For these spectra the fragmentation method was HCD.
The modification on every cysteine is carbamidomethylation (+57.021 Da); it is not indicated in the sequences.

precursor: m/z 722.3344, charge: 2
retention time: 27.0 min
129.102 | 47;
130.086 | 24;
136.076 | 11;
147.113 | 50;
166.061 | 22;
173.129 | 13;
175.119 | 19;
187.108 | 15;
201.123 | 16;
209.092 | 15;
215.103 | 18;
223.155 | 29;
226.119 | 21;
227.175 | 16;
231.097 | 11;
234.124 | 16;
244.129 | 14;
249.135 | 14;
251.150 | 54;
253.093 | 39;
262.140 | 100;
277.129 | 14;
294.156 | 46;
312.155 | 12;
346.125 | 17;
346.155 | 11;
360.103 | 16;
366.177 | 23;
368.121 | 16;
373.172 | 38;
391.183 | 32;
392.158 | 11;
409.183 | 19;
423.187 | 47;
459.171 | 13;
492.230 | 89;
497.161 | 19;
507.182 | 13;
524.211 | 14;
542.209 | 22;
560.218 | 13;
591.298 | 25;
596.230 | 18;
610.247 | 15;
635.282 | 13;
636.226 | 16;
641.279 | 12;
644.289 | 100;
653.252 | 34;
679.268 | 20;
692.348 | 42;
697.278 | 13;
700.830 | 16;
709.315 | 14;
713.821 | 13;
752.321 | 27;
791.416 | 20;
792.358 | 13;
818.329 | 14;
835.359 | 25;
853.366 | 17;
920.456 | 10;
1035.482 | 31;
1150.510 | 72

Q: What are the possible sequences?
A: [+43.0058]-LHDDEVTVTEDK, 0.99

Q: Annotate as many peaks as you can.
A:
- 129.102: a1
- 130.086: y1-NH3
- 147.113: y1
- 173.129: int(VT-CO)
- 201.123: int(VT)
- 231.097: int(TE)
- 244.129: y2-H2O
- 253.093: int(HD)
- 262.140: y2
- 294.156: b2
- 346.125: int(TED)
- 360.103: int(DDE)
- 368.121: int(HDD)
- 373.172: y3-H2O
- 391.183: y3
- 409.183: b3
- 459.171: int(DDEV)
- 492.230: y4
- 497.161: int(HDDE)
- 524.211: b4
- 591.298: y5
- 635.282: y11-H2O++
- 644.289: y11++
- 653.252: b5
- 692.348: y6
- 713.821: precursor-NH3++
- 752.321: b6
- 791.416: y7
- 835.359: b7-H2O
- 853.366: b7
- 920.456: y8
- 1035.482: y9
- 1150.510: y10

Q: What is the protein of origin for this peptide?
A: Large ribosomal subunit protein P1 (RPLP1, P05386), residues 16 to 27.

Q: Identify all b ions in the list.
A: b2, b3, b4, b5, b6 and b7.

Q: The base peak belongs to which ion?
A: m/z 644.289 = y11++; the last 11 residues (HDDEVTVTEDK), charge 2+.

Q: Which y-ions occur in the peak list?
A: y1, y2, y3, y4, y5, y6, y7, y8, y9, y10 and y11.